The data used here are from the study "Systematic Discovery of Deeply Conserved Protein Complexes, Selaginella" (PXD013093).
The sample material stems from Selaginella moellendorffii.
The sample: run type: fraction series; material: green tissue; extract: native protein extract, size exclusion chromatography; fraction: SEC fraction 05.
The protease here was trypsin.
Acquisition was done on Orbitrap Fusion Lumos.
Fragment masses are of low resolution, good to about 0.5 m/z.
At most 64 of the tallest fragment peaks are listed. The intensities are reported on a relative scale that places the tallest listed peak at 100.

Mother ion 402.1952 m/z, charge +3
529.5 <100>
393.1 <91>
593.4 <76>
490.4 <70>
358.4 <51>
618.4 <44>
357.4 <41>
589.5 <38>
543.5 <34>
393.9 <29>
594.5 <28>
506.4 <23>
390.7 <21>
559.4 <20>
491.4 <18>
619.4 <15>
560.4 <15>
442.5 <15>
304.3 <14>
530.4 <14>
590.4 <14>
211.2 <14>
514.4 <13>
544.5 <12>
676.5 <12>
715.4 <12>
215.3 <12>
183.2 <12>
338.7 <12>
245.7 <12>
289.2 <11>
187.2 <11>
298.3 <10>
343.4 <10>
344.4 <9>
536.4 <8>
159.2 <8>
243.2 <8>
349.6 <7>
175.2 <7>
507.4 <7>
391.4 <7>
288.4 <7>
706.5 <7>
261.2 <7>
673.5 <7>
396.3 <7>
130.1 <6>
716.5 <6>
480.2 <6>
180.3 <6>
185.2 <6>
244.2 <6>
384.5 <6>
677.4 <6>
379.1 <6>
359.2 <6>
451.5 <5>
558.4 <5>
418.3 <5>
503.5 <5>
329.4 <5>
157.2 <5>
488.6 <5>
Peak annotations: 175.2 y1+ +R | 304.3 y2+ +E | 490.4 y4+ +SV | 245.7 y4++ | 676.5 y5+ +W | 338.7 y5++ | 529.5 b4+ | 715.4 b5+ +W | 358.4 b5++ | 451.5 b7++ +SV | 393.1 b6-H2O++ | 442.5 b7-H2O++ | 159.2 immonium W | 491.4 y4+ iso1 | 530.4 b4+ iso1 | 677.4 y5+ iso1 | 716.5 b5+ iso1
Hits:
1. RDEQWSVER, 0.75
Observed mass: 1203.564 Da